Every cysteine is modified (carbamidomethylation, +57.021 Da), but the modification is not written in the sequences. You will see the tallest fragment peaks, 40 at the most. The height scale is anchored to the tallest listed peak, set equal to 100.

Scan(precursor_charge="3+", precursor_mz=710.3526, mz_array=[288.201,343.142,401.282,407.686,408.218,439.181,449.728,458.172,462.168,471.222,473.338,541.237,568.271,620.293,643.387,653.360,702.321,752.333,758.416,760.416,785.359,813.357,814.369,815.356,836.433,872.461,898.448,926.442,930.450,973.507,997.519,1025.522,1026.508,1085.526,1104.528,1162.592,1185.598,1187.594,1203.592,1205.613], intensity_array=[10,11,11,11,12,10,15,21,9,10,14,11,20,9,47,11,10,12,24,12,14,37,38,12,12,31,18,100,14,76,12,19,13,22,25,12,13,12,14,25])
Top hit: M[Oxidation]LLD[Dehydrated]PMGGIVMTNDGNAILR
Conf.: 75%
Competing matches: MLLD[Dehydrated]PM[Oxidation]GGIVMTNDGNAILR, 5%; something unlisted, 20%
Measured neutral mass: 2128.036 Da
Annotated peaks, assuming the first: 926.442 b9; 973.507 y9; 643.387 y6; 813.357 b8; 872.461 y8; 1104.528 y10; 758.416 y7; 568.271 b5; 1025.522 b10; 898.448 a9; 785.359 a8; 1203.592 y11; 1185.598 y11-H2O; 997.519 a10; 343.142 internal-PMGG; 401.282 y3; 471.222 b4; 288.201 y2

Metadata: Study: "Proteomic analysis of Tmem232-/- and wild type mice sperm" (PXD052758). Species: Mus musculus. Recorded for this sample: material: sperm from caudal epididymis; time: 8 weeks old; multiplexed genotypes: Tmem232 knockout and wild type. Protease: trypsin. Recorded on timsTOF Pro. The software merged each recognised isotope cluster into one peak at charge 1.